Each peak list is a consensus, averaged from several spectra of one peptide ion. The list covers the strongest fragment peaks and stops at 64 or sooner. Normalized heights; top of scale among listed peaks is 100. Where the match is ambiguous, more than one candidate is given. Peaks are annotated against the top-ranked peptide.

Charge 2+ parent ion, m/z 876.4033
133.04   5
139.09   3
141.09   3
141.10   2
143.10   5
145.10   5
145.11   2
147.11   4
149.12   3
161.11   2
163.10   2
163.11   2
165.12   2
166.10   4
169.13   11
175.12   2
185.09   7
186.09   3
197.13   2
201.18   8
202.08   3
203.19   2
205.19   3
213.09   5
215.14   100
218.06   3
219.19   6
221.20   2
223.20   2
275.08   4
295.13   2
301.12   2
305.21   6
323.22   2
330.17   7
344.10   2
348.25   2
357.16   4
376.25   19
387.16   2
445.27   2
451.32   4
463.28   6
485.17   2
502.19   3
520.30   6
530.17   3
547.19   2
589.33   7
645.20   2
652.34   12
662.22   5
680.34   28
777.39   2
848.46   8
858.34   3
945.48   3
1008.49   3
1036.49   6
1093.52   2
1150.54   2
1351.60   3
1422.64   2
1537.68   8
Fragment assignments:
Imm-C(cam): 133.04
internal-DP-28: 185.09
internal-NA: 186.09
y2-18: 197.13
internal-SN: 202.08
internal-DP: 213.09
y2: 215.14
internal-GC(cam): 218.06
internal-C(cam)GG: 275.08
internal-NAD: 301.12
whole tag: 305.21
y3: 330.17
a1: 348.25
internal-C(cam)PV: 357.16
b1: 376.25
b2-18: 445.27
b2: 463.28
b3: 520.30
a4: 652.34
b4: 680.34
b5: 777.39
y9-18: 858.34
a7: 1008.49
b7: 1036.49
b8: 1093.52
b9: 1150.54
b11: 1351.60
b12: 1422.64
b13: 1537.68
Likeliest peptide: (itraq8)-ASGC(cam)PVC(cam)GGSNADPV 99%
Monoisotopic mass: 1750.7921 Da
Explained intensity: 68%
Protein: Sulfur carrier protein ThiS adenylyltransferase (thiF, P30138)
Residues: 237-251

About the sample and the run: Species sampled: Escherichia coli. Fragment ions were generated by HCD.